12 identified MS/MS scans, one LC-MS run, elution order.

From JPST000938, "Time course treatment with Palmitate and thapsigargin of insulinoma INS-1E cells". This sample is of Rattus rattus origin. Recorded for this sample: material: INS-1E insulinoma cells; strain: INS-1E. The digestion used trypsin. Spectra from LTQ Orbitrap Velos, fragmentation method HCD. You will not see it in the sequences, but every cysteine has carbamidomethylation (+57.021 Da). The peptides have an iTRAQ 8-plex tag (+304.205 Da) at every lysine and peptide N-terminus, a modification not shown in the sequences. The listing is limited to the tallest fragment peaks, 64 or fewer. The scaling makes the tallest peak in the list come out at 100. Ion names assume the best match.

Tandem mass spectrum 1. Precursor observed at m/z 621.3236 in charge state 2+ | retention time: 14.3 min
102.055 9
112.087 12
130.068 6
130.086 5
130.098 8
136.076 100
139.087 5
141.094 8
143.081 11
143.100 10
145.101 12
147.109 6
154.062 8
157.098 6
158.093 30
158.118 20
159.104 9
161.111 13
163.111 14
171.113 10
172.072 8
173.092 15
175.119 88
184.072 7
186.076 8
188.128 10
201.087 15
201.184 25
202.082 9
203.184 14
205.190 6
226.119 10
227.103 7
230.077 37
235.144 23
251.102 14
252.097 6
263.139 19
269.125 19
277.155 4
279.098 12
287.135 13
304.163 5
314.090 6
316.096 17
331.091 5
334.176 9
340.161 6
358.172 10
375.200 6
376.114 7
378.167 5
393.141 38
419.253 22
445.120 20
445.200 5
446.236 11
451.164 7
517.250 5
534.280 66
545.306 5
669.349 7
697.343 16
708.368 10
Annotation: y1 +R = 175.119 | y2 +E = 304.163 | y3 +A = 375.200 | y4 +A = 446.236 | y5 +V = 545.306 | y6 +Y = 708.368 | b1 +N = 419.253 | b2 +D = 534.280 | b3 +Y = 697.343 | y1-NH3 = 158.093 | y2-NH3 = 287.135 | y3-NH3 = 358.172 | b2-NH3 = 517.250 | a3 = 669.349 | internal-AA = 143.081 | internal-VA = 171.113 | internal-AE-CO = 173.092 | internal-AE = 201.087 | internal-YV-CO = 235.144 | internal-DY-CO = 251.102 | internal-YV = 263.139 | internal-DY = 279.098 | internal-YVA = 334.176 | internal-DYV = 378.167 | imm E = 102.055 | imm R-NH3 = 112.087 | imm Y = 136.076
ID: NDYVAAER
Posterior probability: 99%
Modifications: only the fixed ones
Elemental formula: C46[13C]7H84N15[15N]O18
Precursor mass error: -2.3 ppm
Intensity explained: 57%
Measured neutral mass: 1240.633 Da

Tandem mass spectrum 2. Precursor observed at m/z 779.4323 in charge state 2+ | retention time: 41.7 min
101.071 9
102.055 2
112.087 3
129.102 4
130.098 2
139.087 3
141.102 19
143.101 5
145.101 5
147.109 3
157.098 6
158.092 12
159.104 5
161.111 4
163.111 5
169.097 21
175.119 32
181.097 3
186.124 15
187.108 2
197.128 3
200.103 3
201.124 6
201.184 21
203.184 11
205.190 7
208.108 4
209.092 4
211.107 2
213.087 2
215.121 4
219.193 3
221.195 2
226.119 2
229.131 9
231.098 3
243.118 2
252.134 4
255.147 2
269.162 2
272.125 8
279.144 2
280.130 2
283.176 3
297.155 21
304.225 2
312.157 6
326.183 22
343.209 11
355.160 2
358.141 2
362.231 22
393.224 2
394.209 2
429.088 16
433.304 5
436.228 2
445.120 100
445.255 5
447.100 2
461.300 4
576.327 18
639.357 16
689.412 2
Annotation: y1 +R = 175.119 | y3 +PA = 343.209 | y6 +PAQ = 639.357 | b1 +G = 362.231 | b2 +V = 461.300 | b3 +D = 576.327 | b4 +L = 689.412 | y1-NH3 = 158.092 | y2-NH3 = 229.131 | y3-NH3 = 326.183 | a2 = 433.304 | internal-PAQ = 297.155 | internal-PAQP = 394.209 | imm Q = 101.071 | imm E = 102.055 | imm R-NH3 = 112.087
ID: GVDLTEPAQPAR
Posterior probability: 99%
Modifications: only the fixed ones
Elemental formula: C60[13C]7H112N19[15N]O22
Precursor mass error: +2.3 ppm
Intensity explained: 36%
Measured neutral mass: 1556.850 Da

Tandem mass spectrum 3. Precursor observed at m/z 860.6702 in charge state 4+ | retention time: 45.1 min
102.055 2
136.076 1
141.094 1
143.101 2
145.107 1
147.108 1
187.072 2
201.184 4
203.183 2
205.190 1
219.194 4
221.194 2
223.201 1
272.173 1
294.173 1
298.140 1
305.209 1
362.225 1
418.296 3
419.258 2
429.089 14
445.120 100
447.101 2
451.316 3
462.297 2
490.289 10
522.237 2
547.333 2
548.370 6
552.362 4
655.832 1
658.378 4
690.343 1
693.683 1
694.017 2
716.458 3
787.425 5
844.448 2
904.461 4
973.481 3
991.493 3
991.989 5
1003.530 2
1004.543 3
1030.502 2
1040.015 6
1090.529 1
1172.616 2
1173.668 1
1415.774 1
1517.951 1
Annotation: y1 +K = 451.316 | y2 +T = 552.362 | y15++ = 991.493 | y16++ +P = 1040.015 | y16+++ = 693.683 | y17++ +T = 1090.529 | b1 +G = 362.225 | b2 +G = 419.258 | b3 +A = 490.289 | b5 +PA = 658.378 | b6 +E = 787.425 | b7 +G = 844.448 | b8 +E = 973.481 | b9 +G = 1030.502 | a3 = 462.297 | internal-PAE = 298.140 | imm E = 102.055 | cleaved tag = 305.209 | y16+++ M+1 = 694.017 | y15++ M+1 = 991.989
ID: GGAPAEGEGTETPPEASRAVENGCCVTK
Posterior probability: 90%
Modifications: only the fixed ones
Elemental formula: C127[13C]14H231N41[15N]2O52S2
Precursor mass error: -2.6 ppm
Intensity explained: 26%
Measured neutral mass: 3438.652 Da

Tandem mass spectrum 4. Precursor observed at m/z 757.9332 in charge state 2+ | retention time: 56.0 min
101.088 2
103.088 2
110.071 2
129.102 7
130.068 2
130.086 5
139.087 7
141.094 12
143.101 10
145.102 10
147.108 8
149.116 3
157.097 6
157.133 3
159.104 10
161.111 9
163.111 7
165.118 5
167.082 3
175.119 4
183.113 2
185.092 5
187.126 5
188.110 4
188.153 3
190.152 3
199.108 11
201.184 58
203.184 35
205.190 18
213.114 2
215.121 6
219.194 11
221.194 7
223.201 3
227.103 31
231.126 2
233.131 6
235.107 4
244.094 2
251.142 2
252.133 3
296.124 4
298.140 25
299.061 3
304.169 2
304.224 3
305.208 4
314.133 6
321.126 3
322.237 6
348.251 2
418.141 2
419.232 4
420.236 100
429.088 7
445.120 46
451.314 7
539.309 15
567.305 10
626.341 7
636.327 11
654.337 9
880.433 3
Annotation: y1 +K = 451.314 | b1 +D = 420.236 | b2 +F = 567.305 | b3 +S = 654.337 | b5 +PE = 880.433 | b3-H2O = 636.327 | a2 = 539.309 | a3 = 626.341 | internal-SPE-H2O = 296.124 | internal-PEA = 298.140 | internal-SPE = 314.133 | cleaved tag = 305.208
ID: DFSPEALK
Posterior probability: 98%
Modifications: only the fixed ones
Elemental formula: C55[13C]14H111N15[15N]2O20
Precursor mass error: -5.5 ppm
Intensity explained: 32%
Measured neutral mass: 1513.852 Da

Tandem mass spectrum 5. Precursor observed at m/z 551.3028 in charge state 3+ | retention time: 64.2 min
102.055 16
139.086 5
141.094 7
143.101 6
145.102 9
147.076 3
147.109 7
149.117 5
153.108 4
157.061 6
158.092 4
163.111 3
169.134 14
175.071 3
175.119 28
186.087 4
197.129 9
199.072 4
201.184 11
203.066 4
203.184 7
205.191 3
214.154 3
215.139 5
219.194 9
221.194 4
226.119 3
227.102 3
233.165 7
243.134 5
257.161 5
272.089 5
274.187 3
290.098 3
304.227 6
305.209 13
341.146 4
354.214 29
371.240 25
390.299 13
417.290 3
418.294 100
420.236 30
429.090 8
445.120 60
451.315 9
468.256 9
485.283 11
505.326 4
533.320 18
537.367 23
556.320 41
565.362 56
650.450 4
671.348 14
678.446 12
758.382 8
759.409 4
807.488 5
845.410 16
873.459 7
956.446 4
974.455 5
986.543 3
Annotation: y1 +R = 175.119 | y2 +V = 274.187 | y3 +P = 371.240 | y4 +N = 485.283 | y5 +A = 556.320 | y6 +D = 671.348 | y7 +S = 758.382 | y8 +S = 845.410 | y9 +E = 974.455 | b1 +L = 418.294 | b2 +F = 565.362 | b3 +L = 678.446 | b4 +E = 807.488 | y1-NH3 = 158.092 | y2-NH3 = 257.161 | y3-NH3 = 354.214 | y4-NH3 = 468.256 | y9-H2O = 956.446 | a1 = 390.299 | a2 = 537.367 | a3 = 650.450 | internal-SS-CO = 147.076 | internal-SS-H2O = 157.061 | internal-PV-CO = 169.134 | internal-SS = 175.071 | internal-AN = 186.087 | internal-PV = 197.129 | internal-SD = 203.066 | internal-LE-CO = 215.139 | internal-LE = 243.134 | internal-SSD-H2O = 272.089 | internal-SSD = 290.098 | imm E = 102.055 | cleaved tag = 305.209
ID: LFLESSDANPVR
Posterior probability: 99%
Modifications: only the fixed ones
Elemental formula: C66[13C]7H118N19[15N]O23
Precursor mass error: -1.1 ppm
Intensity explained: 66%
Measured neutral mass: 1650.887 Da

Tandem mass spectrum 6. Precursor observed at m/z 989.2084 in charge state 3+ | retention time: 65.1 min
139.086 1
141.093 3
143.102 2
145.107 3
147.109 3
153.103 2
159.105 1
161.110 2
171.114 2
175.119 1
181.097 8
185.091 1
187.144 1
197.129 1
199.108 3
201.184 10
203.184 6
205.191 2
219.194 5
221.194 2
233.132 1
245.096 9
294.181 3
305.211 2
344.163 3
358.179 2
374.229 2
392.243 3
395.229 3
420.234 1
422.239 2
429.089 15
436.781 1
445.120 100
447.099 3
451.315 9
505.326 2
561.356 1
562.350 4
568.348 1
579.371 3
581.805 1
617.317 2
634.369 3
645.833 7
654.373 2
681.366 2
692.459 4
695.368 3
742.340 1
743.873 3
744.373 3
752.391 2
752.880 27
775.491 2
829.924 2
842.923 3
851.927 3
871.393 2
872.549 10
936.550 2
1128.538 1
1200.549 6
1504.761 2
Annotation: y1 +K = 451.315 | y2 +Q = 579.371 | y3 +I = 692.459 | y5 +PM(ox) = 936.550 | b1 +S = 392.243 | b2 +L = 505.326 | b3 +E = 634.369 | b7++ = 581.805 | b8++ +A = 617.317 | b9++ +G = 645.833 | b10++ +V = 695.368 | b11 +D = 1504.761 | b11++ = 752.880 | b13++ +PT = 851.927 | y2-NH3 = 562.350 | y4-CH4SO = 775.491 | y5-CH4SO = 872.549 | b11-H2O++ = 743.873 | b11-NH3++ = 744.373 | b13-H2O++ = 842.923 | internal-IPM(ox) = 358.179 | cleaved tag = 305.211
ID: SLEERENAGVDPTLTIPM(ox)IQK
Posterior probability: 99%
Modifications: oxidation on M18
Elemental formula: C114[13C]14H217N33[15N]2O42S
Precursor mass error: -0.6 ppm
Intensity explained: 31%
Measured neutral mass: 2964.603 Da

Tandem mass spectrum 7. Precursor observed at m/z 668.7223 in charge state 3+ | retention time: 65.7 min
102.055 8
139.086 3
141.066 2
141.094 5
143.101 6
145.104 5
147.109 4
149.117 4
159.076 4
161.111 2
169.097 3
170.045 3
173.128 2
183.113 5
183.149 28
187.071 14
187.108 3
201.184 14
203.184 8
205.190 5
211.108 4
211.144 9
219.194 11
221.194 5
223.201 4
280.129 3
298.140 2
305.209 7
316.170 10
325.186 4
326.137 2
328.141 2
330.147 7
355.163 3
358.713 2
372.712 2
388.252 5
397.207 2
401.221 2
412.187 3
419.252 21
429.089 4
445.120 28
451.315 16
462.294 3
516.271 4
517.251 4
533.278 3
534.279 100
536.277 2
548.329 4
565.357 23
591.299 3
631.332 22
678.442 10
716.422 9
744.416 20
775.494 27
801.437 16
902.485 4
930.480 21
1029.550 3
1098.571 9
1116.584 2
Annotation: y1 +K = 451.315 | y2 +N = 565.357 | y3 +L = 678.442 | y4 +P = 775.494 | y4++ = 388.252 | b1 +N = 419.252 | b2 +D = 534.279 | b3 +P = 631.332 | b4 +I = 744.416 | b5 +G = 801.437 | b6 +E = 930.480 | b7 +V = 1029.550 | b8 +S = 1116.584 | y2-NH3 = 548.329 | b2-H2O = 516.271 | b2-NH3 = 517.251 | b8-H2O = 1098.571 | a4 = 716.422 | a6 = 902.485 | internal-GE-CO = 159.076 | internal-VS-H2O = 169.097 | internal-PI-CO = 183.149 | internal-GE = 187.071 | internal-VS = 187.108 | internal-PI = 211.144 | internal-PLN = 325.186 | internal-PIGE = 397.207 | imm E = 102.055 | cleaved tag = 305.209
ID: NDPIGEVSIPLNK
Posterior probability: 99%
Modifications: only the fixed ones
Elemental formula: C75[13C]14H150N22[15N]2O27
Precursor mass error: -3.1 ppm
Intensity explained: 70%
Measured neutral mass: 2003.145 Da

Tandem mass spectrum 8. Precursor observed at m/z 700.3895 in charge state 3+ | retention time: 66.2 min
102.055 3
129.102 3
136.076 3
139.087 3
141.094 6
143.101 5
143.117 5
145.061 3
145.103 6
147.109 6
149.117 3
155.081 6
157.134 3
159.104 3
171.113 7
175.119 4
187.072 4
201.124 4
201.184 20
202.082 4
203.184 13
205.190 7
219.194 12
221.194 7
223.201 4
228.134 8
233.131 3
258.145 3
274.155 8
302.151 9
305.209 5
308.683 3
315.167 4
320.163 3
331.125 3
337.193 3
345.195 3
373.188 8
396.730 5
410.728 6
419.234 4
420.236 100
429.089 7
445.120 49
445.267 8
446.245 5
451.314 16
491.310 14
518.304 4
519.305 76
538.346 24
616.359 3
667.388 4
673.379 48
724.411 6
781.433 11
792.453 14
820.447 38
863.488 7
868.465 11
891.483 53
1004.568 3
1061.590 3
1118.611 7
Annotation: y1 +K = 451.314 | y2 +S = 538.346 | y3 +E = 667.388 | y4 +G = 724.411 | y5 +G = 781.433 | y6 +S = 868.465 | b1 +D = 420.236 | b2 +V = 519.305 | b3 +P = 616.359 | b4 +G = 673.379 | b5 +F = 820.447 | b6 +A = 891.483 | b7 +I = 1004.568 | b8 +G = 1061.590 | b9 +G = 1118.611 | a2 = 491.310 | a5 = 792.453 | a6 = 863.488 | internal-IG-CO = 143.117 | internal-SG = 145.061 | internal-PG = 155.081 | internal-IG = 171.113 | internal-GE = 187.072 | internal-LS = 201.124 | internal-SGG = 202.082 | internal-IGG = 228.134 | internal-GLS = 258.145 | internal-PGF = 302.151 | internal-GGLS = 315.167 | internal-SGGE = 331.125 | internal-PGFA = 373.188 | imm E = 102.055 | cleaved tag = 305.209
ID: DVPGFAIGGLSGGESK
Posterior probability: 99%
Modifications: only the fixed ones
Elemental formula: C79[13C]14H151N23[15N]2O29
Precursor mass error: -2.5 ppm
Intensity explained: 70%
Measured neutral mass: 2098.147 Da

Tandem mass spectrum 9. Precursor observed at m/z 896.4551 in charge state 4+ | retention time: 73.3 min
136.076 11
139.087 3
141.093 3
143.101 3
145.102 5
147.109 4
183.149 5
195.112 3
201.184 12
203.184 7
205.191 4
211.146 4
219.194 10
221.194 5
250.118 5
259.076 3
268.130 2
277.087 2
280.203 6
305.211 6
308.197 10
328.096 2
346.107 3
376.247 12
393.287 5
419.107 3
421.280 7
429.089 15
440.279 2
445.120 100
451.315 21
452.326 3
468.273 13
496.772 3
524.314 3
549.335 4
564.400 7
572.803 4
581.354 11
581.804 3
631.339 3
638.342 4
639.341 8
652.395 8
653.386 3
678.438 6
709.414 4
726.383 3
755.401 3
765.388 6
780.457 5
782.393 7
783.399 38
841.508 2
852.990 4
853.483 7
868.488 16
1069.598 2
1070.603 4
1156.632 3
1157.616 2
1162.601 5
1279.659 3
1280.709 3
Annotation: y1 +K = 451.315 | y2 +L = 564.400 | y3 +N = 678.438 | y4 +Y = 841.508 | y7 +GGN = 1069.598 | y8 +S = 1156.632 | y13++ = 852.990 | b1 +Y = 468.273 | b2 +L = 581.354 | b3 +A = 652.395 | b4 +G = 709.414 | b5 +A = 780.457 | b10 = 1279.659 | b9-H2O = 1162.601 | a1 = 440.279 | internal-PPI = 308.197 | internal-PPII = 421.280 | internal-PPIIQ = 549.335 | imm Y = 136.076 | cleaved tag = 305.211 | y1 M+1 = 452.326 | y13++ M+1 = 853.483
ID: YLAGADPSTVEM(ox)CYPPIIQSGGNYNLK
Posterior probability: 99%
Modifications: oxidation on M12
Elemental formula: C145[13C]14H248N38[15N]2O49S2
Precursor mass error: -2.3 ppm
Intensity explained: 30%
Measured neutral mass: 3581.791 Da

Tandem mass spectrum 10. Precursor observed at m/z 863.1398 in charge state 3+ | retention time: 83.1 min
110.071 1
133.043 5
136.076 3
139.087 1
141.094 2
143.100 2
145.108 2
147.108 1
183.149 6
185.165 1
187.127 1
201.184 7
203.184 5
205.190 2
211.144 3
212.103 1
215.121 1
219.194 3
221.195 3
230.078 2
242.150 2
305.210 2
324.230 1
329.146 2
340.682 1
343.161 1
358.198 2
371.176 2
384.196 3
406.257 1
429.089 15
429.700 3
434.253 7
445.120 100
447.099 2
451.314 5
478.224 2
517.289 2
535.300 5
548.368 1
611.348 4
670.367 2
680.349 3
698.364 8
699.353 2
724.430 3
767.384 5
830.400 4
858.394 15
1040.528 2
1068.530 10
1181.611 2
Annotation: y1 +K = 451.314 | y2 +C = 611.348 | y3 +L = 724.430 | b1 +E = 434.253 | b2 +T = 535.300 | b3 +Y = 698.364 | b4 +C = 858.394 | b6 +PL = 1068.530 | b7 +I = 1181.611 | b2-H2O = 517.289 | b3-H2O = 680.349 | a1 = 406.257 | a3 = 670.367 | a4 = 830.400 | a6 = 1040.528 | internal-PLI = 324.230 | internal-VDN = 329.146 | internal-DNL = 343.161 | internal-CPL = 371.176 | imm C(cam) = 133.043 | imm Y = 136.076 | cleaved tag = 305.210
ID: ETYCPLIVDNLLQLCK
Posterior probability: 99%
Modifications: only the fixed ones
Elemental formula: C101[13C]14H191N27[15N]2O33S2
Precursor mass error: -1.4 ppm
Intensity explained: 33%
Measured neutral mass: 2586.398 Da

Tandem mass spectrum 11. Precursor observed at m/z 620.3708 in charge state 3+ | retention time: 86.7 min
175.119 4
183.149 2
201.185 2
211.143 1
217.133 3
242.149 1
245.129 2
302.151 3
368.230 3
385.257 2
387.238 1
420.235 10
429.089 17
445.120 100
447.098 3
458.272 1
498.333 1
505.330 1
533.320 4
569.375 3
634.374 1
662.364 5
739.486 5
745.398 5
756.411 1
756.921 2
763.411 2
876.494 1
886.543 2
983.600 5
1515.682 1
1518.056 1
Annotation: y1 +R = 175.119 | y3 +PI = 385.257 | y4 +L = 498.333 | y5 +A = 569.375 | y7 +GI = 739.486 | y8 +F = 886.543 | y9 +P = 983.600 | b1 +D = 420.235 | b2 +L = 533.320 | b3 +E = 662.364 | b4 +T = 763.411 | b5 +L = 876.494 | y3-NH3 = 368.230 | b4-H2O = 745.398 | a2 = 505.330 | a3 = 634.374 | internal-GIA = 242.149 | internal-PFG = 302.151
ID: DLETLPFGIALPIR
Posterior probability: 99%
Modifications: only the fixed ones
Elemental formula: C80[13C]7H143N20[15N]O23
Precursor mass error: +1.9 ppm
Intensity explained: 30%
Measured neutral mass: 1858.091 Da

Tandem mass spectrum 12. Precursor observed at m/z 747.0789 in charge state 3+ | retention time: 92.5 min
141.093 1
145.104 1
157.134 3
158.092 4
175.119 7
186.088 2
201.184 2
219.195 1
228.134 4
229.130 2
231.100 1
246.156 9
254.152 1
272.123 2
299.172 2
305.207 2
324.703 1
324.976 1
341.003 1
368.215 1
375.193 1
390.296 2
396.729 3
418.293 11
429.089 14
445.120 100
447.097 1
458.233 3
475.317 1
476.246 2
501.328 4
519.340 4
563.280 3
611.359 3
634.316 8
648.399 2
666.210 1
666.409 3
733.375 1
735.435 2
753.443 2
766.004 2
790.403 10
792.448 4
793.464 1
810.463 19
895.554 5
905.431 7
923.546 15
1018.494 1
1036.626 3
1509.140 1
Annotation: y1 +R = 175.119 | y2 +A = 246.156 | y3 +E = 375.193 | y4 +T = 476.246 | y5 +S = 563.280 | y6 +A = 634.316 | y7 +V = 733.375 | y8 +G = 790.403 | y9 +D = 905.431 | y10 +L = 1018.494 | b1 +L = 418.293 | b2 +T = 519.340 | b3 +F = 666.409 | b4 +S = 753.443 | b5 +G = 810.463 | b6 +L = 923.546 | b7 +L = 1036.626 | y1-NH3 = 158.092 | y2-NH3 = 229.130 | y4-H2O = 458.233 | b2-H2O = 501.328 | b3-H2O = 648.399 | b4-H2O = 735.435 | b5-H2O = 792.448 | a1 = 390.296 | a6 = 895.554 | internal-NA = 186.088 | internal-LN = 228.134 | internal-TE = 231.100 | internal-DGV = 272.123 | internal-LNA = 299.172 | cleaved tag = 305.207 | b5-H2O M+1 = 793.464
ID: LTFSGLLNALDGVASTEAR
Posterior probability: 99%
Modifications: only the fixed ones
Elemental formula: C91[13C]7H163N26[15N]O32
Precursor mass error: -0.6 ppm
Intensity explained: 51%
Measured neutral mass: 2238.215 Da